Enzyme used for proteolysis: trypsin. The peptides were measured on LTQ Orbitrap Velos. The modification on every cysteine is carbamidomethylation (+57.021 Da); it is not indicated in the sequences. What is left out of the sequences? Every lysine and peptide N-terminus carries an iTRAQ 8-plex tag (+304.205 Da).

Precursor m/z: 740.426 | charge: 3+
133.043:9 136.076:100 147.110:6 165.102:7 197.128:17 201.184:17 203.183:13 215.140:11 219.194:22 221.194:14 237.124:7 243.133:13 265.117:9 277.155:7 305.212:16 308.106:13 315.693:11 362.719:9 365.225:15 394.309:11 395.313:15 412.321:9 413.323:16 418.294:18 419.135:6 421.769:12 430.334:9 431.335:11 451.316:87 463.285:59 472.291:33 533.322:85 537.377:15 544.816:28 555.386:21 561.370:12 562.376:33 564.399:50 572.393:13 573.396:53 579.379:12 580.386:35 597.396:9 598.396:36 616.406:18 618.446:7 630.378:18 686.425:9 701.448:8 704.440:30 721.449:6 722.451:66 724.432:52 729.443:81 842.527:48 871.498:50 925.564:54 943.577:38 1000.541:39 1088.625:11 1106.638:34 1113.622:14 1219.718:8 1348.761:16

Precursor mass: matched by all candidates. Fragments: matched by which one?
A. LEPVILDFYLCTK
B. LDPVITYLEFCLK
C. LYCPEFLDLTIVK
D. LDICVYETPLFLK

LDPVITYLEFCLK (B). Count of matched b and y ions: 2 for A, 16 for B, 2 for C and 4 for D.

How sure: 0.99
What each peak is: 133.043 Imm-C(cam), 136.076 Imm-Y, 197.128 PV internal, 215.140 IT internal, 237.124 TY-28 internal, 243.133 LE internal, 265.117 TY internal, 277.155 YL internal, 305.212 intact tag, 308.106 FC internal, 362.719 y3^2+, 418.294 b1, 451.316 y1, 533.322 b2, 564.399 y2, 630.378 b3, 701.448 a4, 724.432 y3, 729.443 b4, 842.527 b5, 871.498 y4, 925.564 b6-18, 943.577 b6, 1000.541 y5, 1088.625 b7-18, 1106.638 b7, 1113.622 y6, 1219.718 b8, 1348.761 b9